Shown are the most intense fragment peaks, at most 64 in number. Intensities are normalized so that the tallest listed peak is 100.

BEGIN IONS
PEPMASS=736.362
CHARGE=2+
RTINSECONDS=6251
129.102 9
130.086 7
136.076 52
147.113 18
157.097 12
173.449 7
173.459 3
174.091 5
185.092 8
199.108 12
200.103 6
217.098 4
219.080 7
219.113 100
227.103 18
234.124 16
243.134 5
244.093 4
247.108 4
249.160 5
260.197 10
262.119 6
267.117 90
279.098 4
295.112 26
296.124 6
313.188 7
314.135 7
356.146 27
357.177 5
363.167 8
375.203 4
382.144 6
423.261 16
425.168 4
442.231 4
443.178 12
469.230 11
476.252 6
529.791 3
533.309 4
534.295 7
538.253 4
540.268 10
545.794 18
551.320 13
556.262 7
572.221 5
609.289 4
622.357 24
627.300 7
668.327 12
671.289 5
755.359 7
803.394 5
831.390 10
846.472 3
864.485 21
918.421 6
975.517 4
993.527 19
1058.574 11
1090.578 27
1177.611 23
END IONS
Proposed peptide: YMSPEELAQYIK, near certain, 99%
Modified residues: none
Share of listed intensity explained: 70%
Bond coverage: 9 of 11
Source protein: Recombinase RecA (HMPREF0397_1072, D5RCY7)
Species: Fusobacterium nucleatum
Observed mass: 1470.709 Da
Residues whose order the peaks leave open: Y1-M2, E6-L7
Explained peaks: 129.102 y1-H2O; 130.086 y1-NH3; 136.076 imm Y; 147.113 y1; 157.097 int. SP-CO; 185.092 int. SP; 199.108 int. PE-CO; 200.103 int. AQ; 219.080 int. MS; 227.103 int. PE; 243.134 int. EL; 260.197 y2; 267.117 a2; 295.112 b2; 296.124 int. SPE-H2O; 313.188 int. LAQ; 314.135 int. SPE; 356.146 int. PEE; 363.167 int. AQY; 382.144 b3; 423.261 y3; 442.231 int. ELAQ; 443.178 int. SPEE; 469.230 int. PEEL; 476.252 int. LAQY; 533.309 y4-H2O; 534.295 y4-NH3; 540.268 int. PEELA; 545.794 y9²⁺; 551.320 y4; 622.357 y5; 668.327 int. PEELAQ; 846.472 y7-H2O; 864.485 y7; 975.517 y8-H2O; 993.527 y8; 1090.578 y9; 1177.611 y10

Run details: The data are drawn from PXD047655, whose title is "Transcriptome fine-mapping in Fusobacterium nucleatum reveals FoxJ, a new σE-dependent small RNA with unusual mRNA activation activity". Organism of origin: Fusobacterium nucleatum subsp. nucleatum ATCC 23726. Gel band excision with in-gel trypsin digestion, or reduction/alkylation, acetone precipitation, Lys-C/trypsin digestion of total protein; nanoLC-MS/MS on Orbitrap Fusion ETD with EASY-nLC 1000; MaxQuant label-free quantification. Sample details: strain: ATCC 23726; material: cells; genome: NZ_CP028109.1. The proteins underwent trypsin digestion. Instrument used: Orbitrap Fusion. Fragmentation used: HCD.